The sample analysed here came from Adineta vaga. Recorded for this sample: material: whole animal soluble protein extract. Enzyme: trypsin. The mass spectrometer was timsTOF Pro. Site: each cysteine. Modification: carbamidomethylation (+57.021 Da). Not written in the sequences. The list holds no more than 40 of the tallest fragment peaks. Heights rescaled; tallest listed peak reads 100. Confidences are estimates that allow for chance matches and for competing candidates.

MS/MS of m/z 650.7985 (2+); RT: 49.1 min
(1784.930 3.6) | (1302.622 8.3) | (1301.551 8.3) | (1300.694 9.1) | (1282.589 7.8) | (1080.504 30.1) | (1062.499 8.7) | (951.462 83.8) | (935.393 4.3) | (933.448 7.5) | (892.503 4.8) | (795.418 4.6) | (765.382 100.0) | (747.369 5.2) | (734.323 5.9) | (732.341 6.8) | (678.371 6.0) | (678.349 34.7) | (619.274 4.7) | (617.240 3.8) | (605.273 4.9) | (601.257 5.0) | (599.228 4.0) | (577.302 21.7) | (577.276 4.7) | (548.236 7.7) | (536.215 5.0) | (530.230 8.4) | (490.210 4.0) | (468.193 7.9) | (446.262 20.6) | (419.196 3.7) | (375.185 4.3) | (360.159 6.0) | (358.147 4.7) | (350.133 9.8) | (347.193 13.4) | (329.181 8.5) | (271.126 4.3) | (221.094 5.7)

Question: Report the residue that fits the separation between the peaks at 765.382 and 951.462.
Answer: The difference is 186.080, which corresponds to tryptophan (W), residue mass 186.079.

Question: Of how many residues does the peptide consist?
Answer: The peptide has 11 residues.

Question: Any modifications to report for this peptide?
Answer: Modifications to report: none.

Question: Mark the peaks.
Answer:
m/z 347.193: y3
m/z 446.262: y4
m/z 577.302: y5
m/z 678.349: y6
m/z 765.382: y7
m/z 951.462: y8
m/z 1080.504: y9
m/z 221.094: b2
m/z 350.133: b3
m/z 536.215: b4
m/z 329.181: y3-18
m/z 747.369: y7-18
m/z 933.448: y8-18
m/z 1062.499: y9-18
m/z 360.159: MVE internal
m/z 419.196: STMV internal

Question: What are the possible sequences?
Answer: GYEWSTMVEAK, 0.99

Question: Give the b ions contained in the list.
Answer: b2, b3 and b4.